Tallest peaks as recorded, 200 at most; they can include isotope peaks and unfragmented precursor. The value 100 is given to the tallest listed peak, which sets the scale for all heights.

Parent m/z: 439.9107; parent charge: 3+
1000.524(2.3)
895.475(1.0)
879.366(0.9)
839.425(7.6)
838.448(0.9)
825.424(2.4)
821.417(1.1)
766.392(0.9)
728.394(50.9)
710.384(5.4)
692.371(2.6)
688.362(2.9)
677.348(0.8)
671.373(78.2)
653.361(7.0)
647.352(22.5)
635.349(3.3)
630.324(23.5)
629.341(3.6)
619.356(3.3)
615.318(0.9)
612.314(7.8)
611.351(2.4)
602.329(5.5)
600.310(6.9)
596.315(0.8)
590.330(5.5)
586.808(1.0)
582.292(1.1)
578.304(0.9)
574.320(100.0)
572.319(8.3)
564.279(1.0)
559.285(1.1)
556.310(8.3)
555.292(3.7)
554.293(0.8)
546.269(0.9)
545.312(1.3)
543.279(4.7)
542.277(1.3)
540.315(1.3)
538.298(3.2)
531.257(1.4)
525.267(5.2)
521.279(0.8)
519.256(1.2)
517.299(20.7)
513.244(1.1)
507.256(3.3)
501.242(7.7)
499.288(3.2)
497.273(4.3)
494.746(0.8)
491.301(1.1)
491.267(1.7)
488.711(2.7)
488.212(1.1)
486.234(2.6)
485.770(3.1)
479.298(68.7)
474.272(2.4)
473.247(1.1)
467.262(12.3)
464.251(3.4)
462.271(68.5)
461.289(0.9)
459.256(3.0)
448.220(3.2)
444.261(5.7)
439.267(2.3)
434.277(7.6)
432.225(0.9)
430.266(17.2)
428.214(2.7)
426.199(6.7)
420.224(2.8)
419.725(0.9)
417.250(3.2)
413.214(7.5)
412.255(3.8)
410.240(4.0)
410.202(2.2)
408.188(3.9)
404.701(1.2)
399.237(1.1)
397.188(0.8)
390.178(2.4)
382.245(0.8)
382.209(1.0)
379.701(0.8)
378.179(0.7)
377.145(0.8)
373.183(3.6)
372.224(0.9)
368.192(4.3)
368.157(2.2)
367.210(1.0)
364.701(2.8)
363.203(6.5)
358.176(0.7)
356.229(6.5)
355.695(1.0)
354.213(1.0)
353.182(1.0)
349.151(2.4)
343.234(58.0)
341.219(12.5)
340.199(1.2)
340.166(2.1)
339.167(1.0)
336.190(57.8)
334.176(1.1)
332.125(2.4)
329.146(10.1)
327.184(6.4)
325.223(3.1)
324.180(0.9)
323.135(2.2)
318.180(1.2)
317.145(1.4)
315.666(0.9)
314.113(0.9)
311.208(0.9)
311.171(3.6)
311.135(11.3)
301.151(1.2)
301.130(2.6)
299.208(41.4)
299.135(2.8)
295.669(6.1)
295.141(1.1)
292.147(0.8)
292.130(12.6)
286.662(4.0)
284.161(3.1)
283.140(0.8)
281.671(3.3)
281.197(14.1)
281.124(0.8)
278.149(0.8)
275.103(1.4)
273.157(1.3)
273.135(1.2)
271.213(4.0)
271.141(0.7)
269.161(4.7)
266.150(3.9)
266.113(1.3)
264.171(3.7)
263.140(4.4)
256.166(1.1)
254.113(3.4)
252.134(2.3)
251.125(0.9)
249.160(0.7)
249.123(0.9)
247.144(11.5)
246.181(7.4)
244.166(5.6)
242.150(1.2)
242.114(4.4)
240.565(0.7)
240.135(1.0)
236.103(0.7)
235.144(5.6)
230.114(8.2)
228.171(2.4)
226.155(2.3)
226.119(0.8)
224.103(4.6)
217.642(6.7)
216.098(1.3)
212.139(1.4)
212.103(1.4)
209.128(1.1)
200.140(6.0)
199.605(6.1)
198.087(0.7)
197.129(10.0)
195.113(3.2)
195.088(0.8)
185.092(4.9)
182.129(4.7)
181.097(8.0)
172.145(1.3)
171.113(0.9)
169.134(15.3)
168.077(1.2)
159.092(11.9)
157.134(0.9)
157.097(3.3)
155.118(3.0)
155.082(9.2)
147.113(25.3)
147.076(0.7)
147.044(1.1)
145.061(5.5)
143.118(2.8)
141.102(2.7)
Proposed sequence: KAVYQGPGSSPVK, confident, 99%
Modified residues: none
Elemental formula: C59H96N16O18
Precursor error: +1.1 ppm
Matched intensity: 67%
Bond coverage: 11 of 12
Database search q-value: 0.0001
Order not shown by the fragments: K1-A2
Identified fragments:
* 141.102 = b3-H2O^2
* 143.118 = internal-AV-CO
* 145.061 = internal-GS
* 147.113 = y1
* 155.082 = internal-GP
* 157.097 = internal-SP-CO
* 169.134 = internal-PV-CO
* 171.113 = internal-AV
* 172.145 = a2
* 182.129 = b2-H2O
* 185.092 = internal-SP
* 197.129 = internal-PV
* 200.140 = b2
* 212.103 = internal-GPG
* 224.103 = internal-PGS-H2O
* 228.171 = y2-H2O
* 235.144 = internal-VY-CO
* 242.114 = internal-PGS
* 246.181 = y2
* 263.140 = internal-VY
* 266.150 = internal-SPV-H2O
* 271.213 = a3
* 281.197 = b3-H2O
* 283.140 = internal-QGP
* 284.161 = internal-SPV
* 286.662 = b5-H2O^2
* 292.130 = internal-YQ
* 295.669 = b5^2
* 299.135 = internal-GPGS
* 299.208 = b3
* 315.666 = b6-NH3^2
* 324.180 = b6^2
* 325.223 = y3-H2O
* 327.184 = y7-H2O^2
* 329.146 = internal-PGSS
* 334.176 = internal-AVY
* 336.190 = y7^2
* 343.234 = y3
* 349.151 = internal-YQG
* 355.695 = y8-H2O^2
* 364.701 = y8^2
* 412.255 = y4-H2O
* 419.725 = y9-H2O^2
* 426.199 = internal-PGSSP
* 430.266 = y4
* 434.277 = a4
* 444.261 = b4-H2O
* 448.220 = internal-VYQG
* 462.271 = b4
* 499.288 = y5-H2O
* 517.299 = y5
* 525.267 = internal-PGSSPV
* 556.310 = y6-H2O
* 572.319 = b5-H2O
* 574.320 = y6
* 590.330 = b5
* 619.356 = a6
* 629.341 = b6-H2O
* 630.324 = b6-NH3
* 647.352 = b6
* 653.361 = y7-H2O
* 671.373 = y7
* 710.384 = y8-H2O
* 728.394 = y8
* 838.448 = y9-H2O
* 839.425 = y9-NH3

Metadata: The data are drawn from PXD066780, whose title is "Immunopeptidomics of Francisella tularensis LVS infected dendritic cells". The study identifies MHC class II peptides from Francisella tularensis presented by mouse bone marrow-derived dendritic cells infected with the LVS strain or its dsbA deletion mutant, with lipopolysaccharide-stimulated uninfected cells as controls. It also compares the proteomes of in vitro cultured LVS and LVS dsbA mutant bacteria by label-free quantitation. No protease digestion was performed before the peptides were measured. The instrument was Q Exactive.